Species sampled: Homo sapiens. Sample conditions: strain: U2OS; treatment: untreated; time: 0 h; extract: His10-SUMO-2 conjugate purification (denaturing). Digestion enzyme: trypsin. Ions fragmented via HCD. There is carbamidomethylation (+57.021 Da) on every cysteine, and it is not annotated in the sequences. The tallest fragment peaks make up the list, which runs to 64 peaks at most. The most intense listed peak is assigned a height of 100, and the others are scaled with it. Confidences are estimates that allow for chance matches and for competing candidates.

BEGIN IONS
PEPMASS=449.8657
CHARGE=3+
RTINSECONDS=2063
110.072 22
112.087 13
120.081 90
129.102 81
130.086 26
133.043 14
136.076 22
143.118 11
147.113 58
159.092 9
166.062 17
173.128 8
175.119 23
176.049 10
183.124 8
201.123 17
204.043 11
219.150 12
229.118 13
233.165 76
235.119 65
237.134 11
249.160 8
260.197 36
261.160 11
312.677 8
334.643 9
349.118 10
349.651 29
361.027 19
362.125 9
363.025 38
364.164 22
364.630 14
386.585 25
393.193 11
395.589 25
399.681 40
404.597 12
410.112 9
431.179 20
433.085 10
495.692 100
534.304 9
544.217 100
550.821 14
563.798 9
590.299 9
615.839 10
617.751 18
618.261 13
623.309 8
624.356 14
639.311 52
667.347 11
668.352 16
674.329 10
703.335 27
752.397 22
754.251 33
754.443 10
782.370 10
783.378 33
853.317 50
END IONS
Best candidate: IFPHVCDDCGK - firm
Modifications: only the fixed ones | Molecular formula: C57H86N16O18S2 | Calculated monoisotopic mass: 1346.5747 Da | Precursor mass error: +0.4 ppm | Matched intensity: 45% | Bonds covered: 7 of 10 | Precursor neutral mass: 1346.575 Da | Order not fixed by the main ion series: C6-D8, C9-G10
Peak annotations:
ion	m/z
y1	147.113
y3	364.164
y6	754.251
y7	853.317
y8(2+)	495.692
y9(2+)	544.217
y10(2+)	617.751
b2	261.160
y1-H2O	129.102
y1-NH3	130.086
a2	233.165
Imm-H	110.072
Imm-F	120.081
Imm-C(cam)	133.043